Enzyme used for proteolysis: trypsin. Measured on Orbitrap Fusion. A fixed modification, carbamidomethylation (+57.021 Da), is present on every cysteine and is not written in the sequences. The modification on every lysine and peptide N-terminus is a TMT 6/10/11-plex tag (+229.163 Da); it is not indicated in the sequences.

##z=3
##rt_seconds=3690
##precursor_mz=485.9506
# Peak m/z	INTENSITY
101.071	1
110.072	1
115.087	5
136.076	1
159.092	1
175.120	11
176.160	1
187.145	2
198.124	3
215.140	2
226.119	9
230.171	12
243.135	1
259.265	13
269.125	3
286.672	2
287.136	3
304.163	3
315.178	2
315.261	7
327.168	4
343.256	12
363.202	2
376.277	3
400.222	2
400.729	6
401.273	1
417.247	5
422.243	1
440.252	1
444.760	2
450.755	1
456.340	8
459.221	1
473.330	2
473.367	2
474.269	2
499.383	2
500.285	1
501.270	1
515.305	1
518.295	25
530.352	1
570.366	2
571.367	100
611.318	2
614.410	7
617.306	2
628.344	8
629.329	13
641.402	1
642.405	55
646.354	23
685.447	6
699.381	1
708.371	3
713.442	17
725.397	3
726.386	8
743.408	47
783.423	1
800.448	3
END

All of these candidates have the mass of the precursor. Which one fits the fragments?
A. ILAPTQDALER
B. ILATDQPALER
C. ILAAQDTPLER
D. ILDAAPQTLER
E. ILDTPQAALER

Candidate D, ILDAAPQTLER.

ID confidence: 99%
Peak identities:
571.367,b3
642.405,b4
743.408,y6
518.295,y4
646.354,y5
713.442,b5
629.329,y5-NH3
343.256,b1
230.171,tag ion
175.120,y1
226.119,PQ internal
456.340,b2
726.386,y6-NH3
628.344,y5-H2O
315.261,a1
614.410,a4
685.447,a5
417.247,y3
327.168,PQT internal
287.136,y2-NH3
198.124,PQ-CO internal
304.163,y2
725.397,y6-H2O
187.145,TL-CO internal
215.140,TL internal
363.202,y6-H2O 2+
400.222,y3-NH3
501.270,y4-NH3
500.285,y4-H2O
101.071,immonium Q
243.135,LE internal
440.252,PQTL internal